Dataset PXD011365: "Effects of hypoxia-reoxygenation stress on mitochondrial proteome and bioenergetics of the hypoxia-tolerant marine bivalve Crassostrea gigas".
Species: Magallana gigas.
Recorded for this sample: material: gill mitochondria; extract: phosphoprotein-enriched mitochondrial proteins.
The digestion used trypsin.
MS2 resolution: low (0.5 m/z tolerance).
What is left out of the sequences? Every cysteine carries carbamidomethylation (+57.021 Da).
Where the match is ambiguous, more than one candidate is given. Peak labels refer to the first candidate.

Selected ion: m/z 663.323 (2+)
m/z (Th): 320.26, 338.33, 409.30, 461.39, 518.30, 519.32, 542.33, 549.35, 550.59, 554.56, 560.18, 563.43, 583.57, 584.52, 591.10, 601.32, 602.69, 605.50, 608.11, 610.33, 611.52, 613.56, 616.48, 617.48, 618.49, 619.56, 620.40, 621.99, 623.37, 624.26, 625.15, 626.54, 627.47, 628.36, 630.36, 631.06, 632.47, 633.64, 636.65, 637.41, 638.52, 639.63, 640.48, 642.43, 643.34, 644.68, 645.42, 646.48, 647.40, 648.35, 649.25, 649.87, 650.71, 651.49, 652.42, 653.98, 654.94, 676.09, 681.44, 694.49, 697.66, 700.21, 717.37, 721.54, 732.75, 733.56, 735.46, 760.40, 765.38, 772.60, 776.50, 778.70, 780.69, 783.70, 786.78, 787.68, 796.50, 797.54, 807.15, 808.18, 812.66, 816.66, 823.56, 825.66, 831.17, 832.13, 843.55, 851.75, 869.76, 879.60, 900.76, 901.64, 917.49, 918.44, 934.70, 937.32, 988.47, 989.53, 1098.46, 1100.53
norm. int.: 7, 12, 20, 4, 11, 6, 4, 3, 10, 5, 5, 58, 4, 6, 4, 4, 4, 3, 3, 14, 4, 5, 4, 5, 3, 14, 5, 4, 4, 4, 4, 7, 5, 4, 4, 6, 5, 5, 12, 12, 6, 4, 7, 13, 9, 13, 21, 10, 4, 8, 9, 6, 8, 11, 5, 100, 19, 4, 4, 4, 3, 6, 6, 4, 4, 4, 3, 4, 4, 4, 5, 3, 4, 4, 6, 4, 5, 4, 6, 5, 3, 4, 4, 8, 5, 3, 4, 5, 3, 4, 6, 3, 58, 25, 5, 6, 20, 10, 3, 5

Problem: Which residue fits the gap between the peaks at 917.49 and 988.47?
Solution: The peaks are 70.98 apart, matching alanine (A) with residue mass 71.04.

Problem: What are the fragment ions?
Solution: [(653.98, "precursor-H2O 2+"), (917.49, "y7"), (563.43, "y9 2+"), (918.44, "y7 iso1"), (988.47, "y8"), (409.30, "b4"), (338.33, "b3"), (637.41, "b6"), (989.53, "y8 iso1"), (320.26, "b3-H2O"), (638.52, "b6 iso1"), (542.33, "y4-H2O")]

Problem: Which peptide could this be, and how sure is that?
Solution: SLHAPMEWAQR
Probability: 98%
Other candidates: none close

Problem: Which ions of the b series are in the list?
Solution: b3, b4 and b6.